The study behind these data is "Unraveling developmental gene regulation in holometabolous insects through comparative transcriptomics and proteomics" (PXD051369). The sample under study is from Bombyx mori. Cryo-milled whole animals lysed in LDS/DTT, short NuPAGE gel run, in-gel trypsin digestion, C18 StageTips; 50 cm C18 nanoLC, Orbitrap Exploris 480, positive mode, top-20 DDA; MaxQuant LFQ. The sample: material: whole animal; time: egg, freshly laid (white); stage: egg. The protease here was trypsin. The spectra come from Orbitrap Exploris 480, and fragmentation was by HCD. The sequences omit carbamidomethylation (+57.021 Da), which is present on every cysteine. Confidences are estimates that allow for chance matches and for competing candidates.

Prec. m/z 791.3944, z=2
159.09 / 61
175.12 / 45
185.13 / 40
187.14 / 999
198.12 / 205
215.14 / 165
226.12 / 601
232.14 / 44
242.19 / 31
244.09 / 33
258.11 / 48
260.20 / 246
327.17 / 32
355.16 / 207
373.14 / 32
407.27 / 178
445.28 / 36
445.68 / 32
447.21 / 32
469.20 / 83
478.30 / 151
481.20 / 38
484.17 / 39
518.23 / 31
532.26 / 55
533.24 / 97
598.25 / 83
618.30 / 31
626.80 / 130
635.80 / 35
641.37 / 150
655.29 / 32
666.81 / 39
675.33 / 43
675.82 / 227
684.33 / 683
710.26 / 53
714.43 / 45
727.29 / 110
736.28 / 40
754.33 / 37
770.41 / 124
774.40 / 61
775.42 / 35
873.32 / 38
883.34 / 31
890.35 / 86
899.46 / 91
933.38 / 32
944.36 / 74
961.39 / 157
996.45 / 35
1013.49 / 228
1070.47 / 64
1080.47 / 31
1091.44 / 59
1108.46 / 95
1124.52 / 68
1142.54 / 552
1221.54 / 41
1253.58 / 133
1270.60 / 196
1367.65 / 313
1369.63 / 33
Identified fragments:
ion	m/z
y2 +LK	260.20
y3 +F	407.27
y4 +A	478.30
y5 +Y	641.37
y6 +E	770.41
y7 +E	899.46
y8 +N	1013.49
y9 +E	1142.54
y10 +Q	1270.60
y10²⁺	635.80
y11 +P	1367.65
y11²⁺	684.33
b2 +TL	215.14
y2-H2O	242.19
y9-H2O	1124.52
y10-NH3	1253.58
y10-H2O²⁺	626.80
y11-H2O²⁺	675.33
y11-NH3²⁺	675.82
a2	187.14
internal PQ-CO	198.12
internal PQ	226.12
internal EN	244.09
internal QE	258.11
internal PQE	355.16
internal ENE	373.14
internal PQEN	469.20
internal PQENE	598.25
internal PQENEE	727.29
Sequence: TLPQENEEYAFLK, very strong, 99%
Mods: none; Formula: C72H108N16O24; Matched intensity: 78%; Protein: Glutaredoxin domain-containing protein (A0A8R2GBD8); Organism: Bombyx mori; Residues the ladder does not order: T1-L2, L12-K13